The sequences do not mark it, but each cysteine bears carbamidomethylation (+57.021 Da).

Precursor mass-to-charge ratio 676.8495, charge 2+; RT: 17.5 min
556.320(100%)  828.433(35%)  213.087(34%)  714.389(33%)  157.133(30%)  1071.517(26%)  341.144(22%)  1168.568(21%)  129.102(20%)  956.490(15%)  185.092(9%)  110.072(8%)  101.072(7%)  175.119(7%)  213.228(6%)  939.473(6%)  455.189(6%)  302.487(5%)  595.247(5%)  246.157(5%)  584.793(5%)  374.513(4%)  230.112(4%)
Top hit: ALPDQNGTPAAAAR (prob. 0.99)
Modified residues: none
Chemical formula: C56H93N19O20
Theoretical neutral mass: 1351.6844 Da
Mass error: +0.0 ppm
Explained intensity: 87%
Cleavages seen: 8 of 13
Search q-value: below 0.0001
Observed mass: 1351.684 Da
Ion assignments: y1 = 175.12; y2 = 246.16; y6 = 556.32; y8 = 714.39; y9 = 828.43; y10 = 956.49; y11 = 1071.52; y12 = 1168.57; y12^2 = 584.79; y10-NH3 = 939.47; a2 = 157.13; internal PD-CO = 185.09; internal PD = 213.09; internal PDQ = 341.14; internal PDQN = 455.19; immonium Q = 101.07

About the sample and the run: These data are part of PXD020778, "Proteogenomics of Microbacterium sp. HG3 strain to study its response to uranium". Organism: Microbacterium sp. Cleaved with trypsin. Spectra were acquired on Q Exactive HF.